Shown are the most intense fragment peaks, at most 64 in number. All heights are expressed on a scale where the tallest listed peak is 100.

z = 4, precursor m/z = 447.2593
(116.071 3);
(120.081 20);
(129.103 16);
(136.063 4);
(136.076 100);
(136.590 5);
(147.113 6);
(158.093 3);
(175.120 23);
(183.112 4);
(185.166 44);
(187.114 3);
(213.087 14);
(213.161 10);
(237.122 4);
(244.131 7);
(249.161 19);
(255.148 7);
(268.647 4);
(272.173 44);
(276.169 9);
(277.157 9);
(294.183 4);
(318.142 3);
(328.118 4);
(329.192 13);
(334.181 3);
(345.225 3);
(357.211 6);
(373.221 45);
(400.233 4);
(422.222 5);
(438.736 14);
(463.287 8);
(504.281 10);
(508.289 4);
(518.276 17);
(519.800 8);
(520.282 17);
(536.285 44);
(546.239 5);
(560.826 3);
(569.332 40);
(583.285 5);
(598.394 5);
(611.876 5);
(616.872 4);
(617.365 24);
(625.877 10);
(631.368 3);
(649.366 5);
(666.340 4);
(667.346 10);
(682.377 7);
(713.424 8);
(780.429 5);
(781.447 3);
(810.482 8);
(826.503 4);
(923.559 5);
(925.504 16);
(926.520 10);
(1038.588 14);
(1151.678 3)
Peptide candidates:
#1 VIDKLKLDPDLYTPR (prob. 99%)
Elemental formula: C82H136N20O24
Mass error: +2.5 ppm
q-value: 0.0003
Precursor neutral mass: 1785.008 Da
Peak assignments: 136.076 = Y immonium, 136.590 = y2^2, 158.093 = y1-NH3, 175.120 = y1, 185.166 = a2, 187.114 = y3^2, 213.087 = int(DP), 213.161 = b2, 244.131 = int(DK), 249.161 = int(LY-CO), 255.148 = y2-NH3, 268.647 = y4^2, 272.173 = y2, 277.157 = int(LY), 328.118 = int(DPD), 373.221 = y3, 422.222 = y7-H2O^2, 463.287 = b8^2, 518.276 = y4-H2O, 536.285 = y4, 569.332 = b10^2, 616.872 = b11-H2O^2, 617.365 = b11-NH3^2, 625.877 = b11^2, 649.366 = y5

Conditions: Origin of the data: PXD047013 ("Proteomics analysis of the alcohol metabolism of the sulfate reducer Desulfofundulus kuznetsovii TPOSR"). The analysed material came from Desulfofundulus sp. TPOSR. Conditions of this sample: strain: TPOSR (DSM 110707); genome: GCF_011393055.1; material: cells; treatment: lactate (20 mM) as electron donor; time: mid-exponential phase. The digest was prepared with trypsin. The instrument in this experiment was Orbitrap Exploris 480; ions were fragmented by HCD.